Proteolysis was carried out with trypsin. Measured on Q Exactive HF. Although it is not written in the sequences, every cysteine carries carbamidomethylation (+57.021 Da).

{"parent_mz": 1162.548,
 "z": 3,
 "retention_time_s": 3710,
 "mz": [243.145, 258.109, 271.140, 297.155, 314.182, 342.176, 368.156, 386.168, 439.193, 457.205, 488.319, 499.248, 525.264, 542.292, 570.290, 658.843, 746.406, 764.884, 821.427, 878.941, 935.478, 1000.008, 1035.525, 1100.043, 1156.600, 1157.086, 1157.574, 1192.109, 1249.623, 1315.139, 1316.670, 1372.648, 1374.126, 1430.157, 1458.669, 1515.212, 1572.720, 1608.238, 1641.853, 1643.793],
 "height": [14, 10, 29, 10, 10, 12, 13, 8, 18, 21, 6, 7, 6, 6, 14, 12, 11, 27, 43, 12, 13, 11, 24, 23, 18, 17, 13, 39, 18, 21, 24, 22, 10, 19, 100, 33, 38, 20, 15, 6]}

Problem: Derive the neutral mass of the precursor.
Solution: Multiplying (m/z − 1.00728) by 3 gives a neutral mass of 3484.622 Da.

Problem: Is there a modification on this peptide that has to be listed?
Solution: None.

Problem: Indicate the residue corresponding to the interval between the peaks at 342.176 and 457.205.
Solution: Taking the difference yields 115.029, in agreement with aspartate (D), residue mass 115.027.

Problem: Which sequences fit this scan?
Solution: AGAAADLGDDMDALEAELDLPDAEVRDEELSLR, 99%

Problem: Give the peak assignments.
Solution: a4 at 243.145 | int(AAD) at 258.109 | b4 at 271.140 | a5 at 314.182 | b5 at 342.176 | b6-H2O at 439.193 | b6 at 457.205 | y4 at 488.319 | a7 at 542.292 | b7 at 570.290 | y11++ at 658.843 | y6 at 746.406 | y13++ at 764.884 | y14++ at 821.427 | y15++ at 878.941 | y16++ at 935.478 | y17++ at 1000.008 | y18++ at 1035.525 | y19++ at 1100.043 | y20++ at 1156.600 | y21++ at 1192.109 | y22++ at 1249.623 | y23++ at 1315.139 | y11 at 1316.670 | y24++ at 1372.648 | y25++ at 1430.157 | y26++ at 1458.669 | y27++ at 1515.212 | y28++ at 1572.720 | y29++ at 1608.238 | y14 at 1641.853 | y30++ at 1643.793

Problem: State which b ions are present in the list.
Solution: b4, b5, b6 and b7.

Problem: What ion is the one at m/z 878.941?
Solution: What appears at m/z 878.941 is y15++, namely the last 15 residues (DLPDAEVRDEELSLR), charge 2+.

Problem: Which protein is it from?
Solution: dUTPase (FRAAL1540, Q0RQH8), residues 31 to 63.